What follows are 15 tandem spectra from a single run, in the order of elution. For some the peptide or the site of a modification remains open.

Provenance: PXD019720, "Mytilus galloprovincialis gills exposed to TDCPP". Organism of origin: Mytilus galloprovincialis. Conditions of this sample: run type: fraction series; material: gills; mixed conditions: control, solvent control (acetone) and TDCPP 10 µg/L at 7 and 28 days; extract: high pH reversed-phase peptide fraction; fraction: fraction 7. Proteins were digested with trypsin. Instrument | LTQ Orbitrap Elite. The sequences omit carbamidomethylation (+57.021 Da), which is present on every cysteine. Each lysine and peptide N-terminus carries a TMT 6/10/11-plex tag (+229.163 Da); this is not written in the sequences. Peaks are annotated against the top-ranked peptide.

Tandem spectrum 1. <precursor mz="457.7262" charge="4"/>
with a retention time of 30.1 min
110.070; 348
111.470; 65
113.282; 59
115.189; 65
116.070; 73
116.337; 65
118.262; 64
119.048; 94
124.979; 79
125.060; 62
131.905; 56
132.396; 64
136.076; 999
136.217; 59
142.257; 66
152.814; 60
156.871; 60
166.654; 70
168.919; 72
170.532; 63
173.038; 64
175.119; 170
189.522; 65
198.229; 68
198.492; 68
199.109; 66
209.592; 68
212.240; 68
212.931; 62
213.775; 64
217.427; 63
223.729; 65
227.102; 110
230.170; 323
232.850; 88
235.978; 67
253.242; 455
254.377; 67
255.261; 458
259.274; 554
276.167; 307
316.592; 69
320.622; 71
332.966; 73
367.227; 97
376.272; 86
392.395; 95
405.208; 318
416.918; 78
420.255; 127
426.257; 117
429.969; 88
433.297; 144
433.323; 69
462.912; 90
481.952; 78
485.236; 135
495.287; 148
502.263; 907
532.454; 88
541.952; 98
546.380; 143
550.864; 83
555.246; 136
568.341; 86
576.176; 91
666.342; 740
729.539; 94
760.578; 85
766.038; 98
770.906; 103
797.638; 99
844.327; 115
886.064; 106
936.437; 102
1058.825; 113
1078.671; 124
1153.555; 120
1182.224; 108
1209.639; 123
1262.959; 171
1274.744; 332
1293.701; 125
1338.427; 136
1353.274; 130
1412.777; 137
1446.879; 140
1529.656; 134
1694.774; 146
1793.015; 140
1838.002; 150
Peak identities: 175.119 -> y1 +R; 276.167 -> y2 +T; 405.208 -> y3 +E; 502.263 -> y4 +P; 367.227 -> b1 +H; 666.342 -> b4 +SPD; 485.236 -> y4-NH3; 110.070 -> Imm-H; 136.076 -> Imm-Y; 230.170 -> tag ion
Proposed peptide: HSPDHSVSSYPETR (probable)

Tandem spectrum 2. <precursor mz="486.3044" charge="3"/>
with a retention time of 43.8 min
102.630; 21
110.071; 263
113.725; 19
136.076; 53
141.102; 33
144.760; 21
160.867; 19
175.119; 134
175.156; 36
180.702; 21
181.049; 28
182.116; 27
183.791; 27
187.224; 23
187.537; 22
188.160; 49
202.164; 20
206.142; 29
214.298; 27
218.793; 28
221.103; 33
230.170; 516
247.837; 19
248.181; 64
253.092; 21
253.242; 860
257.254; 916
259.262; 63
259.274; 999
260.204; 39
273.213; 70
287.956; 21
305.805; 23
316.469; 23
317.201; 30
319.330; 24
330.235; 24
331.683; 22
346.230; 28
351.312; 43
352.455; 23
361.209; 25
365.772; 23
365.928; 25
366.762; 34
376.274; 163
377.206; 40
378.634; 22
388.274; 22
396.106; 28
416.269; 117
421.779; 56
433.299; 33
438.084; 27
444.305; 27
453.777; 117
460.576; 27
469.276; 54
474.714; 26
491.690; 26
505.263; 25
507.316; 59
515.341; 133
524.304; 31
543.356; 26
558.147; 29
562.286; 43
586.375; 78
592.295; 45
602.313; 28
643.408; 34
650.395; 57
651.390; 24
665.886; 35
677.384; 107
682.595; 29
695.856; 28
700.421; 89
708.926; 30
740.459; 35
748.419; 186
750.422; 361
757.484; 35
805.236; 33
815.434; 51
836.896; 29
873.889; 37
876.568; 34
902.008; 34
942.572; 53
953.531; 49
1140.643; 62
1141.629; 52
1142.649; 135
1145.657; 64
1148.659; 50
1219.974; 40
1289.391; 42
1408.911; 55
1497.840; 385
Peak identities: 175.119 -> y1 +R; 757.484 -> y4 +PQK; 942.572 -> y6 +AN; 317.201 -> b1 +S; 416.269 -> b2 +V; 515.341 -> b3 +V; 586.375 -> b4 +A; 700.421 -> b5 +N; 643.408 -> y3-NH3; 740.459 -> y4-NH3; 388.274 -> a2; 230.170 -> tag ion
Proposed peptide: SVVANPQKR (probable)

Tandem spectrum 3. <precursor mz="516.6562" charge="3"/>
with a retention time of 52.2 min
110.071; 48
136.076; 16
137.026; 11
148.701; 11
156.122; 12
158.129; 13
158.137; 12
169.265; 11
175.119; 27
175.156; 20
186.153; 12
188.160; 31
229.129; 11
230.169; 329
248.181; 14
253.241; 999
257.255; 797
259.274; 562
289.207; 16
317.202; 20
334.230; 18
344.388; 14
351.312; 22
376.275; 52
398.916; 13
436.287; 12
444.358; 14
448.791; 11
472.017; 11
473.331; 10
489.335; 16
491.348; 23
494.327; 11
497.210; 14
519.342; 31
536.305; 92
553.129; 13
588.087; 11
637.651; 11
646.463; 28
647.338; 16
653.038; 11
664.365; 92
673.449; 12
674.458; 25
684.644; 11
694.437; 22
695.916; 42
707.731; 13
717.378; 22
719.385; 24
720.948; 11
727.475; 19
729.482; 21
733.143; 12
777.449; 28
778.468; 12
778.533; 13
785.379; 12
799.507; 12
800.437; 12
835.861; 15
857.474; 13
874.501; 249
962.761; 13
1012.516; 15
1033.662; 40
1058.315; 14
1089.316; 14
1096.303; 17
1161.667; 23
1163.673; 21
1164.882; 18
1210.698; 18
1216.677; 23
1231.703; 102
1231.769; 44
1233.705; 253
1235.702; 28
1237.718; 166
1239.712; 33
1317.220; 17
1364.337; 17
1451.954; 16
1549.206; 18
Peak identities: 376.275 -> y1 +K; 536.305 -> y2 +C; 664.365 -> y3 +Q; 777.449 -> y4 +I; 874.501 -> y5 +P; 1231.769 -> y6 +K; 317.202 -> b1 +S; 674.458 -> b2 +K; 647.338 -> y3-NH3; 857.474 -> y5-NH3; 289.207 -> a1; 646.463 -> a2; 230.169 -> tag ion
Proposed peptide: SKPIQCK (probable)

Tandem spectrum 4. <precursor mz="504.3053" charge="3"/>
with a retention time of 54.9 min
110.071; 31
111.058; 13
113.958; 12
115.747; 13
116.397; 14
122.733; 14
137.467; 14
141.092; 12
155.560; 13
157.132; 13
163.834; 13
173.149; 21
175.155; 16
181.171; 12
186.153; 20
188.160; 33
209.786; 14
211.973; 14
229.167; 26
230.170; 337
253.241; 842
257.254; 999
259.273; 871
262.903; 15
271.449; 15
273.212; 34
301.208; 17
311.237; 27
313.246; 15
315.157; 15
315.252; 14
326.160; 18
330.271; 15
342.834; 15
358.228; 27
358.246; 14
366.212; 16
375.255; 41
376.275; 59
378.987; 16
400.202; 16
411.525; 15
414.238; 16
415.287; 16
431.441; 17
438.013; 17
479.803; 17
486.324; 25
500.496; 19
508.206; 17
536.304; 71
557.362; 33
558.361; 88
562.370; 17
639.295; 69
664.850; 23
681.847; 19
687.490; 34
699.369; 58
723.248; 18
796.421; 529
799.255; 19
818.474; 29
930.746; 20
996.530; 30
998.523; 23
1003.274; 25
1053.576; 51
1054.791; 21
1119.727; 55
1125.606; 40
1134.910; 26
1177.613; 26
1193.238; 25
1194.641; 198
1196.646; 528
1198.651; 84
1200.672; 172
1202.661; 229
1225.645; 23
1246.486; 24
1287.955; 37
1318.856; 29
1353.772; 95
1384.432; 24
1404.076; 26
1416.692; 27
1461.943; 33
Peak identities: 376.275 -> y1 +K; 536.304 -> y2 +C; 699.369 -> y3 +Y; 796.421 -> y4 +P; 301.208 -> b1 +A; 358.228 -> b2 +G; 358.246 -> b3 2+ +K; 273.212 -> a1; 687.490 -> a3; 230.170 -> tag ion
Proposed peptide: AGKPYCK (probable)

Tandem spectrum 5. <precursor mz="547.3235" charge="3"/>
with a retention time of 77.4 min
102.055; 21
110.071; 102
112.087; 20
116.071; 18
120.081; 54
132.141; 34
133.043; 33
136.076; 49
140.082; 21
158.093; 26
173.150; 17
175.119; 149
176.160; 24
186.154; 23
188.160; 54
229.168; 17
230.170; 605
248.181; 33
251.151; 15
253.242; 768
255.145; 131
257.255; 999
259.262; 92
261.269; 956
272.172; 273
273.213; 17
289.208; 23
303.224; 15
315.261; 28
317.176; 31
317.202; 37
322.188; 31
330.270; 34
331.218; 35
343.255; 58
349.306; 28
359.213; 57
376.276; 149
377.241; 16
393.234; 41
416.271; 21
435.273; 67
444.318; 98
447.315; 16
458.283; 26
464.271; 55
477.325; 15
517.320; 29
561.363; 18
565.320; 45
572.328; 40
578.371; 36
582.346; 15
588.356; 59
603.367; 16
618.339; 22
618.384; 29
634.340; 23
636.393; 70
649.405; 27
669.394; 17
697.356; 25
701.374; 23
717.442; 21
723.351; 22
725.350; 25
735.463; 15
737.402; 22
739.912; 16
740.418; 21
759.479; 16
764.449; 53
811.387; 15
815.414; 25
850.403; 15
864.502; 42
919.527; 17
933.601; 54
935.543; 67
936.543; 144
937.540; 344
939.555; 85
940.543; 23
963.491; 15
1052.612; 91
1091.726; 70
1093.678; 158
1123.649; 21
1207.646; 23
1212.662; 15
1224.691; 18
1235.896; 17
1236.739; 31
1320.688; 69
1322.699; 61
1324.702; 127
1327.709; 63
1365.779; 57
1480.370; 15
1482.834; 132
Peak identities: 175.119 -> y1 +R; 272.172 -> y2 +P; 1052.612 -> y6; 1123.649 -> y7 +A; 1224.691 -> y8 +T; 317.202 -> b1 +S; 416.271 -> b2 +V; 517.320 -> b3 +T; 588.356 -> b4 +A; 603.367 -> b7 2+ +PYK; 158.093 -> y1-NH3; 255.145 -> y2-NH3; 289.208 -> a1; 112.087 -> Imm-R-NH3; 136.076 -> Imm-Y; 230.170 -> tag ion
Proposed peptide: SVTAPYKYPR (probable)

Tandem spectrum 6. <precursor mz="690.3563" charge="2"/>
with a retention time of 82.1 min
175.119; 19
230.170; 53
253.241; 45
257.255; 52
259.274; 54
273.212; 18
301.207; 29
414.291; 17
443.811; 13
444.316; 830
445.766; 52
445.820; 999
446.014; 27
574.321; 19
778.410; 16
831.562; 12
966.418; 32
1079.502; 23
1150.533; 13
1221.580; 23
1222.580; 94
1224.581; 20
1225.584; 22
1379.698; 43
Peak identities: 175.119 -> y1 +R; 966.418 -> y9; 1079.502 -> y10 +I; 301.207 -> b1 +A; 414.291 -> b2 +I; 574.321 -> b3 +C; 778.410 -> b5 +FG; 273.212 -> a1; 1379.698 -> prec; 230.170 -> tag ion
Proposed peptide: AICFGANGGQR (probable)

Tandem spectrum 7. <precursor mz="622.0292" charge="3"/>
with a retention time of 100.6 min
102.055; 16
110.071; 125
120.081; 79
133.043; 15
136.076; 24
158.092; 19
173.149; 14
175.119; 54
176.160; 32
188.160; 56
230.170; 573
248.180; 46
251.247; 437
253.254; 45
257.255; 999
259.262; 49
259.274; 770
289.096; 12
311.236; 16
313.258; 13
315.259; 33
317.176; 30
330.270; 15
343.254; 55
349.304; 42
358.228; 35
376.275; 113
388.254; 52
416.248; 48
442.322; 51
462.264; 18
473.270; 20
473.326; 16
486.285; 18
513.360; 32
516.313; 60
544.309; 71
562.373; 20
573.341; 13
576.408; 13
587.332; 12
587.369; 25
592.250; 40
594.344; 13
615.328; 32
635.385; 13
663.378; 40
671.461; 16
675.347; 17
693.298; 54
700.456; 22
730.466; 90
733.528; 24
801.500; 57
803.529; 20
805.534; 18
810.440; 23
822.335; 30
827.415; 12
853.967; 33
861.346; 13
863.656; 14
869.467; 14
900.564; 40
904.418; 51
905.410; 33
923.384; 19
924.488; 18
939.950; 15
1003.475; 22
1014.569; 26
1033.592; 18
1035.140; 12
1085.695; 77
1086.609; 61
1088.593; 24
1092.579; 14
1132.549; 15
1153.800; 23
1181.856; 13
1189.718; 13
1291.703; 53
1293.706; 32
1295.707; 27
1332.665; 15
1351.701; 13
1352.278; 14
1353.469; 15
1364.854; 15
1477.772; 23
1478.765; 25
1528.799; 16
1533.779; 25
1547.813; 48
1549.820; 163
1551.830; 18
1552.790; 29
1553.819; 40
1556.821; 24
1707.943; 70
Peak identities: 376.275 -> y1 +K; 733.528 -> y2 +K; 1189.718 -> y6; 416.248 -> b1 +W; 473.270 -> b2 +G; 544.309 -> b3 +A; 675.347 -> b4 +M; 904.418 -> b6 +ND; 1003.475 -> b7 +V; 388.254 -> a1; 516.313 -> a3; 230.170 -> tag ion
Proposed peptide: WGAMNDVQKK (probable)

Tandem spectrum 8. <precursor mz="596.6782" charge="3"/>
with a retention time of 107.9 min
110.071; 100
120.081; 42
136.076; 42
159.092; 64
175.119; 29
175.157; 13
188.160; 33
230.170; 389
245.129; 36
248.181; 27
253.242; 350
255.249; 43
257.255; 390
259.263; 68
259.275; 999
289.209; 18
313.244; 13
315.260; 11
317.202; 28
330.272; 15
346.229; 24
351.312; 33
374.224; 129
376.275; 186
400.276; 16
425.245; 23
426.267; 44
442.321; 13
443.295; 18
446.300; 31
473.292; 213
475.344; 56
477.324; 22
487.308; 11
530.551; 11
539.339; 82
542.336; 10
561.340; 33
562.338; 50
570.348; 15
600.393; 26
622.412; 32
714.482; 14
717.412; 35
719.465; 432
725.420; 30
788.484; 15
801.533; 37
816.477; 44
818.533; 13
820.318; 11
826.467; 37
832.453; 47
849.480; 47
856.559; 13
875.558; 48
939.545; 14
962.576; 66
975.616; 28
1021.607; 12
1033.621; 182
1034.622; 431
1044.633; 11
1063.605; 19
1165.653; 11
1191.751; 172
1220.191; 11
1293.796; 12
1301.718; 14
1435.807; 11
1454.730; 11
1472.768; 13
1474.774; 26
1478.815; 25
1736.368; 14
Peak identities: 376.275 -> y1 +K; 539.339 -> y2 +Y; 725.420 -> y3 +W; 826.467 -> y4 +T; 939.545 -> y5 +I; 443.295 -> b2 +GR; 849.480 -> b6; 425.245 -> b6 2+; 962.576 -> b7 +I; 1063.605 -> b8 +T; 426.267 -> b2-NH3; 832.453 -> b6-NH3; 136.076 -> Imm-Y; 159.092 -> Imm-W; 230.170 -> tag ion
Proposed peptide: GRPPPDITWYK (probable)

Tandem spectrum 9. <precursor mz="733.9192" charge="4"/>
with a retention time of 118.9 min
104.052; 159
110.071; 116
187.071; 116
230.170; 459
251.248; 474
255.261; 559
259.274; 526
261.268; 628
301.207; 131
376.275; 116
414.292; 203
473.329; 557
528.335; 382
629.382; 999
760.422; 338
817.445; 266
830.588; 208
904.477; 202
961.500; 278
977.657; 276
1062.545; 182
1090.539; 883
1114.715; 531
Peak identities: 376.275 -> y1 +K; 473.329 -> y2 +P; 830.588 -> y3 +K; 977.657 -> y4 +F; 1114.715 -> y5 +H; 301.207 -> b1 +A; 414.292 -> b2 +I; 528.335 -> b3 +N; 629.382 -> b4 +T; 760.422 -> b5 +M; 817.445 -> b6 +G; 904.477 -> b7 +S; 961.500 -> b8 +G; 1090.539 -> b9 +E; 1062.545 -> a9; 187.071 -> internal GE; 104.052 -> Imm-M; 110.071 -> Imm-H; 230.170 -> tag ion
Proposed peptide: AINTMGSGEVQTTVTVHFKPK (secure)

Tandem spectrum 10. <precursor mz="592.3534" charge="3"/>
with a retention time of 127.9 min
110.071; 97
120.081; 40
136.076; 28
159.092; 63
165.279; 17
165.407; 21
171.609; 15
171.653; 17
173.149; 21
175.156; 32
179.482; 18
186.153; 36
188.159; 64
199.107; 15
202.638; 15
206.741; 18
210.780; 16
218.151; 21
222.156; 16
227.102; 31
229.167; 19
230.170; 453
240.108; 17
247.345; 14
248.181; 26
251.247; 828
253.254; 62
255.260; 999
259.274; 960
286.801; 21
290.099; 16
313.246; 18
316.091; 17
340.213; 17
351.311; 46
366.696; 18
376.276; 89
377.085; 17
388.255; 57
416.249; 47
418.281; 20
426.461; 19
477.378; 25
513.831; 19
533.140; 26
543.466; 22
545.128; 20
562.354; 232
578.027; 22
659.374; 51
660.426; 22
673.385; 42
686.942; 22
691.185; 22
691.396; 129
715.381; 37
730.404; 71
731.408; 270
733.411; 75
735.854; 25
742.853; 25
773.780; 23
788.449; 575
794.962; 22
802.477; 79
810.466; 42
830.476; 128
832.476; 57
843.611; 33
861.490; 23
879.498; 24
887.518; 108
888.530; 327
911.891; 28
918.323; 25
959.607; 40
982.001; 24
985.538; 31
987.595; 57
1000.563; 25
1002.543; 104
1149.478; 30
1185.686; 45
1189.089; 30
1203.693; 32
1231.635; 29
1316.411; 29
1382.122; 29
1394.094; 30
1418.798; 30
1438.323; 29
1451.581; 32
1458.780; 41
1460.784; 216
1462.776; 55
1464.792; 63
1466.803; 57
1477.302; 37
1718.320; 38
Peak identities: 376.276 -> y1 +K; 562.354 -> y2 +W; 691.396 -> y3 +E; 788.449 -> y4 +P; 887.518 -> y5 +V; 1002.543 -> y6 +D; 416.249 -> b1 +W; 888.530 -> b3 +KD; 987.595 -> b4 +V; 673.385 -> y3-H2O; 388.255 -> a1; 959.607 -> a4; 159.092 -> Imm-W; 230.170 -> tag ion
Proposed peptide: WKDVPEWK (secure)

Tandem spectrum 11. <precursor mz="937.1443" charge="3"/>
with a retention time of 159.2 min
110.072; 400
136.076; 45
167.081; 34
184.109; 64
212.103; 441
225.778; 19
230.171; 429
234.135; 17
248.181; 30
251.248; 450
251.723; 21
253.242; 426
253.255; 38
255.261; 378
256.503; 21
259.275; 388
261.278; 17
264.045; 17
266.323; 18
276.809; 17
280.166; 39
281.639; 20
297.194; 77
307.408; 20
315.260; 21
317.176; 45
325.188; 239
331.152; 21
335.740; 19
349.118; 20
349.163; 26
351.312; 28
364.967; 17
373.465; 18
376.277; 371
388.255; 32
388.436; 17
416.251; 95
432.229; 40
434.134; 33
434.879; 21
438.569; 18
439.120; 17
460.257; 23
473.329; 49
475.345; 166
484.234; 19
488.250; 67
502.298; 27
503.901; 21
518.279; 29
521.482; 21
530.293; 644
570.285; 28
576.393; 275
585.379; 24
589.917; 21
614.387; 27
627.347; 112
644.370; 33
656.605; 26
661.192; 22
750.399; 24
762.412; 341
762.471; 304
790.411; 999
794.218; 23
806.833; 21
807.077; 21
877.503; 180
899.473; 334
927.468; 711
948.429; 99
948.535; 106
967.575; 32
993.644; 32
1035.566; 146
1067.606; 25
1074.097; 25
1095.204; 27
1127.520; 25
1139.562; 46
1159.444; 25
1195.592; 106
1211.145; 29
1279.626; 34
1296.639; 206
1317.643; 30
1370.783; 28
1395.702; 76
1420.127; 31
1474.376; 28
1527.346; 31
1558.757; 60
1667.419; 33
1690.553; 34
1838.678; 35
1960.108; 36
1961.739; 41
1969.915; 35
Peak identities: 376.277 -> y1 +K; 475.345 -> y2 +V; 576.393 -> y3 +T; 762.471 -> y4 +W; 877.503 -> y5 +D; 948.535 -> y6 +A; 1035.566 -> y7 +S; 1195.592 -> y8 +C; 1296.639 -> y9 +T; 1395.702 -> y10 +V; 416.251 -> b1 +W; 530.293 -> b2 +N; 627.347 -> b3 +P; 790.411 -> b4 +Y; 927.468 -> b5 +H; 1279.626 -> y9-NH3; 388.255 -> a1; 502.298 -> a2; 762.412 -> a4; 899.473 -> a5; 184.109 -> internal NP-CO; 212.103 -> internal NP; 325.188 -> internal PNI; 349.118 -> internal TCS; 349.163 -> internal HPN; 434.134 -> internal CSAD; 488.250 -> internal PNIY; 110.072 -> Imm-H; 136.076 -> Imm-Y; 230.171 -> tag ion
Proposed peptide: WNPYHPNIYVTCSADWTVK (secure)

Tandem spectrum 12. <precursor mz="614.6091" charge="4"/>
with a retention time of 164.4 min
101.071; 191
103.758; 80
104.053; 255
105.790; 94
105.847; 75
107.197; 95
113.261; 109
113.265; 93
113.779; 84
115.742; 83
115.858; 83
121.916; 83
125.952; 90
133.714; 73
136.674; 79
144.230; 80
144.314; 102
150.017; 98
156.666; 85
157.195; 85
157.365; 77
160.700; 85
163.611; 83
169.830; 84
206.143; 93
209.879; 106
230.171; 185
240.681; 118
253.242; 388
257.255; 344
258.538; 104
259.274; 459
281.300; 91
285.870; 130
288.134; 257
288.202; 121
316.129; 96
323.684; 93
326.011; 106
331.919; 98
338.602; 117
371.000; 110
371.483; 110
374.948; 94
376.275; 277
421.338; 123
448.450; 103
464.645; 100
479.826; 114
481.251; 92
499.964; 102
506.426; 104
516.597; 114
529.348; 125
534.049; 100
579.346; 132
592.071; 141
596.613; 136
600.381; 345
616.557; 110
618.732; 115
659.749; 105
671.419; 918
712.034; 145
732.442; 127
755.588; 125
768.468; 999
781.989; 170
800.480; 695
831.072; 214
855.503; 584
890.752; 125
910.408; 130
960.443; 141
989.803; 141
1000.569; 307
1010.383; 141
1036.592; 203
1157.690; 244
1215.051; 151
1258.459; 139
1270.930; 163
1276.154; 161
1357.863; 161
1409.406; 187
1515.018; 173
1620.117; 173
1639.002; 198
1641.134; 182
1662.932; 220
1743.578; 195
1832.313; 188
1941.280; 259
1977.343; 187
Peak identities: 288.202 -> y2 +LR; 529.348 -> y4 +IQ; 600.381 -> y5 +A; 671.419 -> y6 +A; 768.468 -> y7 +P; 855.503 -> y8 +S; 1157.690 -> b7; 579.346 -> b7 2+; 1036.592 -> y10-H2O; 101.071 -> Imm-Q; 104.053 -> Imm-M; 230.171 -> tag ion
Proposed peptide: ALKEAADIMAQSPAAIQLR (probable)

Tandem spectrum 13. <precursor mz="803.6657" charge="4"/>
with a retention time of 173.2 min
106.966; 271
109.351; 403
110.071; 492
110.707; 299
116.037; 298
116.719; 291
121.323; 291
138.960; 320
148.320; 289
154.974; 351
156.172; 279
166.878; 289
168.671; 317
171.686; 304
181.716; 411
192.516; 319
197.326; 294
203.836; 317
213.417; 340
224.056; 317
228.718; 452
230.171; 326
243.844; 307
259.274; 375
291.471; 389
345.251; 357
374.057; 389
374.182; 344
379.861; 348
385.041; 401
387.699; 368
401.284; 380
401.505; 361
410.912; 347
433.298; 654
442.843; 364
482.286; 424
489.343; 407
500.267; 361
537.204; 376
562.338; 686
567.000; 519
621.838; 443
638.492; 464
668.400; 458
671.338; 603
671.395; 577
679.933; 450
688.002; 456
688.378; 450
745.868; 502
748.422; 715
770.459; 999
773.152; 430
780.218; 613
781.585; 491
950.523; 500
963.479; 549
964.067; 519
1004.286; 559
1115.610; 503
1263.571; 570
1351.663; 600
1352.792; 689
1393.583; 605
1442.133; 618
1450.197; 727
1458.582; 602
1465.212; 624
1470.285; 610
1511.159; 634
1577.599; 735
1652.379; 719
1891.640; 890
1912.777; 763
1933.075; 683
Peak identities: 433.298 -> y2 +GK; 562.338 -> y3 +E; 748.422 -> y4 +W; 671.395 -> b5; 770.459 -> b6 +V; 110.071 -> Imm-H; 230.171 -> tag ion
Proposed peptide: AEAVAVVADSDWNHLQSSTPGVWEGK (uncertain)

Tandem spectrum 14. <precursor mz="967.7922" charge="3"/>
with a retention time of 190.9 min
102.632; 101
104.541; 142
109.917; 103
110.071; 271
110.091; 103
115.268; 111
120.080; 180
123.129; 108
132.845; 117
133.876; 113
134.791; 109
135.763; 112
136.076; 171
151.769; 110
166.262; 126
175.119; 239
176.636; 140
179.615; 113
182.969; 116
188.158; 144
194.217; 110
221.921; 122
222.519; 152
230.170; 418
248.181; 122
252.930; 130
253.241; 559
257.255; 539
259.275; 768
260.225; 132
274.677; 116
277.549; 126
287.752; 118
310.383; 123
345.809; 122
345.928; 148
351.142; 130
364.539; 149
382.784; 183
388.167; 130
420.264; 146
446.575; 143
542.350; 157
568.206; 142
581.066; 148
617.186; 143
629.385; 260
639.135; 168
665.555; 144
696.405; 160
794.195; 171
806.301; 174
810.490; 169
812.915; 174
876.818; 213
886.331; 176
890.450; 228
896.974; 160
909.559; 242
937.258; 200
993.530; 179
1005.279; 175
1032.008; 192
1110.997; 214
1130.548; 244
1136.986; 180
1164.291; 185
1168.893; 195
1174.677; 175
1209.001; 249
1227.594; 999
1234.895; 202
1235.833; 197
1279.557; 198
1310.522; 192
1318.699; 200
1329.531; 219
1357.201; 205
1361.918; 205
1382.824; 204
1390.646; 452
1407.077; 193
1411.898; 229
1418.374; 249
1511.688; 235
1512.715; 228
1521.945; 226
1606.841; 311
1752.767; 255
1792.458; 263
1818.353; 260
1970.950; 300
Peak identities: 175.119 -> y1 +R; 1130.548 -> y9; 1227.594 -> y10 +P; 1390.646 -> y11 +Y; 1136.986 -> y20 2+; 542.350 -> b3 +AIQ; 629.385 -> b4 +S; 1511.688 -> b13; 110.071 -> Imm-H; 120.080 -> Imm-F; 136.076 -> Imm-Y; 230.170 -> tag ion
Proposed peptide: AIQSHGGAGLCDDYPLAMFYSWGR (probable)

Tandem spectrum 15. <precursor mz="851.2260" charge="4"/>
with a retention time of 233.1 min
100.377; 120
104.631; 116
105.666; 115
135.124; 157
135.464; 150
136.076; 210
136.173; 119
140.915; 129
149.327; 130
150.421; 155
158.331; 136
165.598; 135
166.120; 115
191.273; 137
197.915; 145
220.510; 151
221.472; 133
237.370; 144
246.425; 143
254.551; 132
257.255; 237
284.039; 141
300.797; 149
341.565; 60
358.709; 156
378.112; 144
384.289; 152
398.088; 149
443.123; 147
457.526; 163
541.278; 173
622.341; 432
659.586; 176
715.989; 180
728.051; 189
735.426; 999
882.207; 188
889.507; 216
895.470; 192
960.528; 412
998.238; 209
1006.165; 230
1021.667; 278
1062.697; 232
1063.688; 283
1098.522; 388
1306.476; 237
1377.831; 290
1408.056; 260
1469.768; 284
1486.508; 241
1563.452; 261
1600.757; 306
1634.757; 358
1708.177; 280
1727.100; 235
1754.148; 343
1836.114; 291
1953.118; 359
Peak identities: 1062.697 -> y5; 622.341 -> b4; 735.426 -> b5 +L; 889.507 -> b7 +PG; 136.076 -> Imm-Y
Proposed peptide: TGAYLPGAYEEVVDVVNAYVLTDKK (uncertain)